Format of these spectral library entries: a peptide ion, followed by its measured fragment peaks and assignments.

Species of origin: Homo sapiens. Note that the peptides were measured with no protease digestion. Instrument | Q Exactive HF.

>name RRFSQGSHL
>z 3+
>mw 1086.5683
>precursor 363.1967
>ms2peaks
1087.577 = 100% <prec+>
928.488 = 88% <a8+>
956.481 = 45% <b8+>
819.423 = 40% <b7+>
86.097 = 28% <immonium L/I>
1086.657 = 27%
791.429 = 24% <a7+>
110.072 = 23% <immonium H>
660.329 = 18%
390.181 = 16%
83.671 = 11%
801.413 = 10% <b7-H2O+>
183.113 = 8%
132.102 = 8% <y1+>
974.492 = 7%
754.432 = 7%
817.455 = 6%
757.381 = 6%
130.747 = 6%
310.502 = 6%
1069.565 = 5%
456.235 = 5%
84.045 = 5% <immonium Q-NH3>
129.103 = 5%
120.081 = 5% <immonium F>
479.247 = 4%
522.950 = 4%
130.720 = 4%
330.168 = 3%
321.663 = 3%
487.749 = 3%
304.164 = 3%
88.040 = 3%
366.699 = 3% <b6++>
413.215 = 3% <y4+>
464.241 = 3%
210.810 = 3%
251.047 = 3%
130.707 = 3%
961.489 = 2%
Probability correct: 0.98

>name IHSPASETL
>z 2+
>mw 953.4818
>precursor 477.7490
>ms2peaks
495.834 = 100%
86.097 = 46% <immonium L/I>
129.103 = 32%
84.081 = 27%
70.066 = 20% <immonium P>
74.061 = 18% <immonium T>
120.081 = 15%
132.102 = 14% <y1+>
301.129 = 14%
72.082 = 14%
110.072 = 12% <immonium H>
768.447 = 11%
84.045 = 9% <immonium E-H2O>
233.150 = 8% <y2+>
251.150 = 8% <b2+>
338.183 = 7% <b3+>
102.055 = 6% <immonium E>
159.092 = 6%
627.393 = 6%
331.115 = 6%
136.076 = 6%
259.123 = 6%
88.076 = 6%
284.103 = 5%
130.803 = 5%
273.135 = 4%
83.713 = 4%
414.729 = 4%
655.389 = 4%
347.193 = 4%
83.720 = 3%
428.725 = 3%
74.097 = 3%
460.197 = 3%
215.140 = 3% <y2-H2O+>
523.211 = 3%
393.208 = 3%
101.072 = 3%
245.154 = 3%
556.321 = 3%
Probability correct: 0.98

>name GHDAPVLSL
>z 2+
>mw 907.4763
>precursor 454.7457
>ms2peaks
86.097 = 100% <immonium L/I>
219.134 = 48% <y2+>
100.113 = 41%
72.082 = 40% <immonium V>
132.102 = 27% <y1+>
120.081 = 24%
70.066 = 19% <immonium P>
123.081 = 18%
130.807 = 18%
83.715 = 18%
129.103 = 16%
381.152 = 16% <b4+>
88.076 = 16%
331.153 = 15%
84.081 = 15%
109.065 = 14%
173.117 = 12%
130.794 = 12%
208.899 = 12%
201.124 = 11% <y2-H2O+>
577.272 = 11% <b6+>
909.517 = 11%
97.065 = 10%
113.060 = 10%
83.720 = 10%
523.224 = 10%
130.815 = 10%
291.196 = 10%
153.091 = 10%
74.097 = 10%
173.129 = 10%
310.115 = 9% <b3+>
169.086 = 9%
167.071 = 9%
271.144 = 9%
139.076 = 9%
437.121 = 8%
130.800 = 8%
74.061 = 8%
185.165 = 8%
Probability correct: 0.99

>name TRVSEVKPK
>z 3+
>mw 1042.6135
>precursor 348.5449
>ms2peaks
1042.628 = 100%
687.416 = 33%
359.168 = 31%
129.103 = 31% <y1-H2O+>
573.299 = 23% <b5+>
84.081 = 21% <immonium K-NH3>
664.384 = 19%
136.062 = 18%
1007.491 = 16%
244.166 = 15% <y2+>
590.362 = 15%
171.187 = 14%
471.330 = 14% <y4+>
149.024 = 13%
130.724 = 13%
83.662 = 12%
284.962 = 11%
225.099 = 10%
1043.333 = 10%
175.119 = 9%
332.945 = 9%
444.257 = 9% <b4+>
697.287 = 8%
147.113 = 8% <y1+>
372.261 = 8% <y3+>
503.331 = 8%
260.197 = 8%
130.087 = 7% <y1-NH3+>
203.103 = 7%
100.113 = 7%
281.019 = 6%
258.157 = 6% <b2+>
84.045 = 6% <immonium E-H2O>
287.183 = 6%
357.225 = 5% <b3+>
226.156 = 5% <y2-H2O+>
393.696 = 5%
472.278 = 5%
434.800 = 5%
83.669 = 5%
Probability correct: 0.99